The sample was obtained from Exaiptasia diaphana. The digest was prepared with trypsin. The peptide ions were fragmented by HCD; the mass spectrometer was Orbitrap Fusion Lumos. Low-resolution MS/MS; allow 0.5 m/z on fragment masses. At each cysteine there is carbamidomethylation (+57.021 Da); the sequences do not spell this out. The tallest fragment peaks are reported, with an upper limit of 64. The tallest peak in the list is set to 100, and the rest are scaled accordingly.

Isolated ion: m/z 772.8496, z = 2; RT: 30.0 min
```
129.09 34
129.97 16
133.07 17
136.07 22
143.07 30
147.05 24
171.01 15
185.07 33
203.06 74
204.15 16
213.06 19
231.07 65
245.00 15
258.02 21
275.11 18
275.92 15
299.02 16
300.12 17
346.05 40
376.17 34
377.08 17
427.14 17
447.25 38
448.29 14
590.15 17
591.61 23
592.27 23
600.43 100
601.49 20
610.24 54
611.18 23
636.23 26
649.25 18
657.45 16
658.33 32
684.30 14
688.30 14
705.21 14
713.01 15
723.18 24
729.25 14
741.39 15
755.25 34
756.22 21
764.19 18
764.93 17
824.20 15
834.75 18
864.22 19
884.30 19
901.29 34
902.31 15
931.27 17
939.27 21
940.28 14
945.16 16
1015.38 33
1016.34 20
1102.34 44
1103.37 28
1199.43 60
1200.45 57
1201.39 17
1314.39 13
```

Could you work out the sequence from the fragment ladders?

With a charge of 2+, the precursor at m/z 772.8496 amounts to 1543.685 Da as a neutral molecule.

From the C-terminus, the y series, with water plus one proton (19.018) as its origin:
y1 147.05: +128.03 = K/Q
y2 275.11: +128.06 = K/Q
y3 376.17: +101.06 = T
y4 447.25: +71.08 = A
y5 610.24: +162.99 = Y
y7 901.29: +291.05 = a gap that could be C(+57.02) + M, or K/Q + Y
y8 1015.38: +114.09 = N
y9 1102.34: +86.96 = S
y10 1199.43: +97.09 = P
y11 1314.39: +114.96 = D
Subtract the last y ion from the whole peptide (MH+): 230.30 = a gap that could be D + D, or E + T, or M + V

b ladder (N-terminus first), start = proton (1.007):
b2 231.07: +230.06 = a gap that could be D + D, or E + T, or M + V
b3 346.05: +114.98 = D

These steps get as far as [gap 230.06]DPSN[gap 291.05]YAT(K/Q)(K/Q), leaving the gaps open.

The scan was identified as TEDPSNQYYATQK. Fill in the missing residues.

Gap 230.06 -> TE (230.090)
Gap 291.05 -> QY (291.122)
Total: 1543.679 Da calculated, 1543.685 Da from the precursor.

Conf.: confident, 99%
Interpreted peaks: y1-H2O 129.09, imm Y 136.07, y1 147.05, a2 203.06, b2-H2O 213.06, b2 231.07, y2-NH3 258.02, y2 275.11, b3 346.05, y3 376.17, y4 447.25, y4 iso1 448.29, y5-H2O 592.27, y10 2+ 600.43, y5 610.24, y5 iso1 611.18, b7-NH3 755.25, b7-NH3 iso1 756.22, y7-NH3 884.30, y7 901.29, y7 iso1 902.31, y8 1015.38, y8 iso1 1016.34, y9 1102.34, y9 iso1 1103.37, y10 1199.43, y10 iso1 1200.45, y11 1314.39